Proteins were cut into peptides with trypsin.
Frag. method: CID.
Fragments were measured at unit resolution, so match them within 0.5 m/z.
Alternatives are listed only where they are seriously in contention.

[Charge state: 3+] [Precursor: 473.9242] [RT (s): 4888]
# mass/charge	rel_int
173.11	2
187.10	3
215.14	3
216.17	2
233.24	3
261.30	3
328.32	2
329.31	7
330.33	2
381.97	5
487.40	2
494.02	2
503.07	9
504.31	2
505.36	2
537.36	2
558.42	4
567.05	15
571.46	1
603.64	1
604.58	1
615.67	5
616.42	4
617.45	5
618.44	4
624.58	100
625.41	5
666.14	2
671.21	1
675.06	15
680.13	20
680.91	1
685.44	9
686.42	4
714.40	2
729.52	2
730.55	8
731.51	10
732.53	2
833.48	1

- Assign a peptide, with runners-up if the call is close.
  ATDQEIFQAIRK
Est. probability: 99%
Alternatives: none

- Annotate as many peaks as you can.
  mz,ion
173.11,b2
381.97,y6(2+)
487.40,y4
503.07,y8(2+) or b9(2+)
567.05,y9(2+)
624.58,y10(2+)
675.06,y11(2+)

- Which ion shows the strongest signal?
  It is y10(2+) at m/z 624.58: the last 10 residues (DQEIFQAIRK), charge 2+.

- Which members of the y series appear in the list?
  y4, y6, y9, y10 and y11.

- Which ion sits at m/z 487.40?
  At m/z 487.40: y4, corresponding to the last 4 residues (AIRK), charge 1+.